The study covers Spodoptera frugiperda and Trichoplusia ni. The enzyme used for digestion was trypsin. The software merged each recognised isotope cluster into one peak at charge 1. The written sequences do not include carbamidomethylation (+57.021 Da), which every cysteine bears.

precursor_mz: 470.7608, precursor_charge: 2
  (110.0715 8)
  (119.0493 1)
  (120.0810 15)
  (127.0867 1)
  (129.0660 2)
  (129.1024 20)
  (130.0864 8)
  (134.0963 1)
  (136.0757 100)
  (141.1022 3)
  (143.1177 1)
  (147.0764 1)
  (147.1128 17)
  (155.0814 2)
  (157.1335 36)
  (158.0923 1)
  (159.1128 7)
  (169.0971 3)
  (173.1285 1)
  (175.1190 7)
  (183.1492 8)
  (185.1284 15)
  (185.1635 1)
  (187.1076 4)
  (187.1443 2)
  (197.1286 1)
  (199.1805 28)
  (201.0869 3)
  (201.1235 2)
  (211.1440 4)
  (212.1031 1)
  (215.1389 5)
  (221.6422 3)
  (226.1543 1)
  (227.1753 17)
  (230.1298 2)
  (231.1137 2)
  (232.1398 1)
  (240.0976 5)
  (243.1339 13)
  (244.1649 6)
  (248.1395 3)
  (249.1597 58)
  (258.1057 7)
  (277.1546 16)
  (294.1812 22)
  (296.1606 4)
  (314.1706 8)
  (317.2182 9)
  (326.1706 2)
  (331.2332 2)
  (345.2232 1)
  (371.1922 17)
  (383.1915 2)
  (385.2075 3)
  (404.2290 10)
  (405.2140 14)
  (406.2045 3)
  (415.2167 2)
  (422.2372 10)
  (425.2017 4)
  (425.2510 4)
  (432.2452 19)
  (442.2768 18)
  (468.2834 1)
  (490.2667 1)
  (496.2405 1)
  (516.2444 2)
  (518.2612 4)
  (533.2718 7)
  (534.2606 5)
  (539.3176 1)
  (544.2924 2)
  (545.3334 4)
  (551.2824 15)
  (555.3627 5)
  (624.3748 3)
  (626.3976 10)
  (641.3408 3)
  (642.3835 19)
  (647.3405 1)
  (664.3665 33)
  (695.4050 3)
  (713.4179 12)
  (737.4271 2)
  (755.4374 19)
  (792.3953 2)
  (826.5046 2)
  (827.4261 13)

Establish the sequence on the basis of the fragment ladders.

The neutral mass is 939.507 Da for the 2+ precursor at m/z 470.7608.

y series, read from the C-terminus, starting from water plus a proton (19.018):
y1 147.1128: +128.0950 = K
y2 294.1812: +147.0684 = F
y3 422.2372: +128.0560 = Q
y4 551.2824: +129.0452 = E
y5 664.3665: +113.0841 = L/I
y6 827.4261: +163.0596 = Y
Remainder from the last y ion to MH+: 113.09 = L/I

b ladder as read from the N-terminus, with a proton (1.007) as the base:
b2 277.1546: +276.1473 = maybe L/I + Y; order not shown
b(n) 647.3405: +370.1859 = unidentified residues
Final b -> MH+ less water: 275.16 = maybe F + K; order not shown

The match is the peptide LYLEQFK. Its calculated mass is 939.507 Da. Note that the steps do not separate L from I.

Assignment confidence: near certain
Assignments: immonium F at 120.0810 | y1-H2O at 129.1024 | y1-NH3 at 130.0864 | immonium Y at 136.0757 | y1 at 147.1128 | internal-LE-CO at 215.1389 | internal-LE at 243.1339 | a2 at 249.1597 | b2 at 277.1546 | y2 at 294.1812 | internal-LEQ at 371.1922 | y3-H2O at 404.2290 | y3-NH3 at 405.2140 | y3 at 422.2372 | internal-LEQF at 518.2612 | y4-H2O at 533.2718 | y4-NH3 at 534.2606 | y4 at 551.2824 | b5 at 647.3405 | y5 at 664.3665 | y6 at 827.4261